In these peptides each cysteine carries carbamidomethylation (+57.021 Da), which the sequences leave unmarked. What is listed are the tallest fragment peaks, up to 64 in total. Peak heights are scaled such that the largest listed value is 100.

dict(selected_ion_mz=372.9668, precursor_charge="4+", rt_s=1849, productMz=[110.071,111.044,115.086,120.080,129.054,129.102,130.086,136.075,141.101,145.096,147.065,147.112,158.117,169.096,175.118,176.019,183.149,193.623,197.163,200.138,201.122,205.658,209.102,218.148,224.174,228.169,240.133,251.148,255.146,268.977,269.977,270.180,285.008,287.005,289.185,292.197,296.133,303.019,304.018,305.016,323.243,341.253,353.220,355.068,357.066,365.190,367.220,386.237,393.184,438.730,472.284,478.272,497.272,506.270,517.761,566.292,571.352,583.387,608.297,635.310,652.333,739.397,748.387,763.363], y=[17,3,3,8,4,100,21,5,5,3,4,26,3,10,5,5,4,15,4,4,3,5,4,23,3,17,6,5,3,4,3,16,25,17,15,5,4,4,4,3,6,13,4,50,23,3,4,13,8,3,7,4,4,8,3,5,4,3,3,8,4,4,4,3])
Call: VKLPSAHLEQPAAK
Conf.: high, 99%
Lower-ranked matches: none
Modified residues: none
Mass error: -5.3 ppm
Share of listed intensity explained: 55%
Bonds covered: 7 of 13
Identified fragments: y1-H2O (129.102) | y1 (147.112) | y2 (218.148) | y1-NH3 (130.086) | b2 (228.169) | imm. H (110.071) | y4²⁺ (193.623) | y3 (289.185) | y4 (386.237) | b3 (341.253) | internal-PSAHLE (635.310) | internal-PSAHL (506.270) | internal-PSAH (393.184) | internal-PAA (240.133) | b3-H2O (323.243) | y11-NH3²⁺ (566.292) | y2-H2O (200.138) | y7-NH3 (739.397) | y5-NH3 (497.272) | b7²⁺ (367.220) | internal-SAH (296.133) | y10-NH3²⁺ (517.761) | y8-NH3²⁺ (438.730) | y3²⁺ (145.096) | y2-NH3 (201.122)

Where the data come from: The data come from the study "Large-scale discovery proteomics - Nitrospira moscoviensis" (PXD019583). The sample originates from Nitrospira moscoviensis. Conditions of this sample: run type: fraction series; strain: M-1; genome: NZ_CP011801.1; material: cells; medium: NOB mineral salts medium with nitrite; setting: membrane bioreactor, steady state; extract: soluble protein fraction, high pH reversed-phase fractionated; fraction: high pH fraction 4. The proteins were cleaved with trypsin. The instrument used was Q Exactive.